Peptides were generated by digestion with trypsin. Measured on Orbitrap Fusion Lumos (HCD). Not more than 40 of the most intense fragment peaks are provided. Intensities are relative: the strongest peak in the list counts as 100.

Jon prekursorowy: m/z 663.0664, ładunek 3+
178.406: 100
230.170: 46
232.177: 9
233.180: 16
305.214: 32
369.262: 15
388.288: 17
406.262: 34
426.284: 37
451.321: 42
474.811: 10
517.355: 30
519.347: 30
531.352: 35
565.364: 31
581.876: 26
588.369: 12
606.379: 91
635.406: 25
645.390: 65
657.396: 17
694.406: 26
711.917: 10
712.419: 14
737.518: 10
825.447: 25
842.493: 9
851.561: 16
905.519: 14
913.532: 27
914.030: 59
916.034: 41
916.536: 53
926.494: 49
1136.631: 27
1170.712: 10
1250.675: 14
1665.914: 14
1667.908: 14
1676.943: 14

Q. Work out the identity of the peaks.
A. intact tag = 305.214 | b1²⁺ = 369.262 | b2²⁺ = 426.284 | y1 = 451.321 | b3²⁺ = 474.811 | b4²⁺ = 531.352 | y2 = 565.364 | b5²⁺ = 581.876 | prec-NH3³⁺ = 657.396 | y3 = 694.406 | b7²⁺ = 711.917 | b7²⁺ iso1 = 712.419 | b1 = 737.518 | y4 = 825.447 | b2 = 851.561 | y5 = 926.494 | y7 = 1136.631 | y8 = 1250.675

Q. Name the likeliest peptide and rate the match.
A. {"[TMTpro]-K[TMTpro]NPLTMENK[TMTpro]": "high"}

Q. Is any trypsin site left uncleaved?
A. Missed sites: 1, after K1.

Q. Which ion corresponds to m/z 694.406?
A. The peak at m/z 694.406 is y3: the last 3 residues (ENK), charge 1+.

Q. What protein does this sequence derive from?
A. Zinc finger MYM-type protein 2 (ZMYM2, Q9UBW7), residues 1249 to 1257.